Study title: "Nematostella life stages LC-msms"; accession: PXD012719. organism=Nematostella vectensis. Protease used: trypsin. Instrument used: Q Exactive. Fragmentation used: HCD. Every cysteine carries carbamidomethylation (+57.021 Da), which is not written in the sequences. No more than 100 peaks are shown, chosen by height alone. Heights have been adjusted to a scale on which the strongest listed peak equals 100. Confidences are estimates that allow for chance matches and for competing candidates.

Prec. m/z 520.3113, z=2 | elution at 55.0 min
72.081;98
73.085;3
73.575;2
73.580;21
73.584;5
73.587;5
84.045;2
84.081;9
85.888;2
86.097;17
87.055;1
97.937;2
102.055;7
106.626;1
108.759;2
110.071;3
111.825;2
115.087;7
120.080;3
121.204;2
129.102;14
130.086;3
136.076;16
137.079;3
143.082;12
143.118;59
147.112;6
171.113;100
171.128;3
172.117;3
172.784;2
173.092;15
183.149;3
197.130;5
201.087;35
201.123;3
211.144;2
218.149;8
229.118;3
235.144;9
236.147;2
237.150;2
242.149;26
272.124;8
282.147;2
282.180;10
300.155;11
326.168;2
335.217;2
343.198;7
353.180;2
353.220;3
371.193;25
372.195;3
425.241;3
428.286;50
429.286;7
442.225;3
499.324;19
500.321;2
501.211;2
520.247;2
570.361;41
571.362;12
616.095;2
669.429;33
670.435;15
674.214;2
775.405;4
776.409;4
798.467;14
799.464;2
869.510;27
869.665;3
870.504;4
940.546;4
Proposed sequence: VAAEVAAPLAK
Confidence in the match: confident
PTMs: none | Precursor mass error: +0.7 ppm | Explained intensity: 85% | Backbone bonds with an ion: 9 of 10 | Order taken from the database: P8-L9
Ions assigned:
171.113  b2+
72.081  imm V
143.118  a2+
428.286  y4+
570.361  y6+
201.087  AE internal
669.429  y7+
869.510  y9+
242.149  b3+
371.193  b4+
499.324  y5+
86.097  imm L/I
670.435  y7+ isotope
173.092  AE-CO internal
798.467  y8+
129.102  y1-H2O+
571.362  y6+ isotope
143.082  AA internal
300.155  AEV internal
282.180  APL internal
84.081  imm K-NH3
272.124  AAE internal
218.149  y2+
115.087  AA-CO internal
102.055  imm E
429.286  y4+ isotope
343.198  a4+
147.112  y1+
940.546  y10+
353.220  AAPL internal
73.085  imm V isotope
183.149  PL-CO internal
229.118  EV internal
172.117  b2+ isotope
130.086  y1-NH3+
201.123  y2-NH3+
372.195  b4+ isotope
799.464  y8+ isotope
335.217  y7++
211.144  PL internal
353.180  b4-H2O+
282.147  AEV-H2O internal
84.045  imm E-H2O